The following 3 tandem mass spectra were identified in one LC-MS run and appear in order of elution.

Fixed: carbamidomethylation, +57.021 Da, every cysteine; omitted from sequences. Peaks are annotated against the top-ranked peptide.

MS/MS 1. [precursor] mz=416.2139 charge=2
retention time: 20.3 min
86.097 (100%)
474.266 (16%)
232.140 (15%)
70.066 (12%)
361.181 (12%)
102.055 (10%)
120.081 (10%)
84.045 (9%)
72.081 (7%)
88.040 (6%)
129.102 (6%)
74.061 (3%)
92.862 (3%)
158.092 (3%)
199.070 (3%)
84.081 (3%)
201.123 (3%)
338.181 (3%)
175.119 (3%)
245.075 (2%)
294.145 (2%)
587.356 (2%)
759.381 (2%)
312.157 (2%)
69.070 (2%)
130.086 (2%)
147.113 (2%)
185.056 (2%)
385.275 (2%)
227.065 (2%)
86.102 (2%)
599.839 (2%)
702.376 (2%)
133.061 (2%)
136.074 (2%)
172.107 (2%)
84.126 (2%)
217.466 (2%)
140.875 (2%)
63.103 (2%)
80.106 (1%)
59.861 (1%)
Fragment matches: [(84.05, "Imm-E-H2O"), (86.10, "Imm-L/I"), (88.04, "Imm-D"), (102.06, "a1+"), (158.09, "y1-NH3+"), (175.12, "y1+"), (227.07, "b2-H2O+"), (232.14, "y2+"), (245.08, "b2+"), (361.18, "y3+"), (474.27, "y4+"), (587.36, "y5+"), (702.38, "y6+")]
Peptide: EDILEGR (probable, 95%)
Modifications: none | Monoisotopic mass: 830.4134 Da | Share of listed intensity explained: 68% | Bond coverage: 6 of 6 | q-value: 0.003

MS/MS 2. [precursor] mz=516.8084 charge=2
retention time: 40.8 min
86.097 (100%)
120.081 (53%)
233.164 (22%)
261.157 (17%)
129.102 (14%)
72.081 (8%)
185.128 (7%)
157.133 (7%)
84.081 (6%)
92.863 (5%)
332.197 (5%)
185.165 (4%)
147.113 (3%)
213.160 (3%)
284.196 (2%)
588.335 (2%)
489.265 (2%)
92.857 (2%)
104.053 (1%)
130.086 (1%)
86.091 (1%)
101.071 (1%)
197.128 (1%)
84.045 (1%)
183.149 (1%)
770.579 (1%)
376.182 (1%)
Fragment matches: [(72.08, "Imm-V"), (84.08, "Imm-K-NH3"), (86.10, "Imm-L/I"), (120.08, "Imm-F"), (129.10, "y1-H2O+"), (130.09, "y1-NH3+"), (147.11, "y1+"), (157.13, "int. AI-CO"), (185.13, "int. AI"), (185.17, "int. IV-CO"), (213.16, "int. IV"), (233.16, "a2+"), (261.16, "b2+"), (284.20, "int. AIV"), (332.20, "b3+"), (376.18, "y3+"), (489.27, "y4+"), (588.34, "y5+")]
Peptide: LFAIVLDNK (probable, 90%)
Modifications: none | Monoisotopic mass: 1031.6015 Da | Share of listed intensity explained: 94% | Bond coverage: 6 of 8 | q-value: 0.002 | Protein match: Protein translocase subunit SecD (secD, A0A9W6GVZ2)

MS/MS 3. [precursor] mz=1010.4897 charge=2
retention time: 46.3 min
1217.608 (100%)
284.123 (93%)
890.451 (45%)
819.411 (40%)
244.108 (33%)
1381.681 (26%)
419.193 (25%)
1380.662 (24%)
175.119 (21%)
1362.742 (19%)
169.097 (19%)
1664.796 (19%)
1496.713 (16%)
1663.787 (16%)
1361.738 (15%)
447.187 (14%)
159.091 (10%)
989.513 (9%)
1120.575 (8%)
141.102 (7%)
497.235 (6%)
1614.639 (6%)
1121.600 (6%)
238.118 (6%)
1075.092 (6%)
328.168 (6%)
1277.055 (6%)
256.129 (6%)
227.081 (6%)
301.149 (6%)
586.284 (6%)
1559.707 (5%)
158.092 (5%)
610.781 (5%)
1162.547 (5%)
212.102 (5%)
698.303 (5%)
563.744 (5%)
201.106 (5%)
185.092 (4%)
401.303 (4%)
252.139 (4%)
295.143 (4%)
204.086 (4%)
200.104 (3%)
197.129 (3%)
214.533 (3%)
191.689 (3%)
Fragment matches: [(141.10, "int. PA-CO"), (158.09, "y1-NH3+"), (159.09, "Imm-W"), (169.10, "int. PA"), (175.12, "y1+"), (200.10, "int. AQ"), (212.10, "int. PN"), (244.11, "b2+"), (284.12, "int. PAD"), (328.17, "int. PMV"), (447.19, "int. PADY"), (819.41, "y7+"), (890.45, "y8+"), (989.51, "y9+"), (1217.61, "y11+"), (1380.66, "y12+"), (1663.79, "y15+"), (1664.80, "y15+ isotope")]
Peptide: WGLPADYPMVAPNYAQAR (secure, 99%)
Modifications: none | Monoisotopic mass: 2018.9673 Da | Share of listed intensity explained: 67% | Bond coverage: 8 of 17 | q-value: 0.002 | Protein match: Transcriptional regulator (LMG27198_02760, A0A9W6LQJ1)

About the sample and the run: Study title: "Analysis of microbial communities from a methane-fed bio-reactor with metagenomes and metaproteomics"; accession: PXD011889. Microbial communities from a methane-fed bioreactor using selenate as the electron acceptor were studied to link community members to methane oxidation and selenate reduction. Metagenomes from biological replicates served as the protein database for metaproteomic detection of expressed proteins. Conditions of this sample: organism: bioreactor microbial community (Methylocystis, Pseudoxanthomonas, Meiothermus); treatment: methane with selenate as electron acceptor. The digest was prepared with trypsin. For these measurements the instrument was Q Exactive Plus and fragmentation was done by HCD.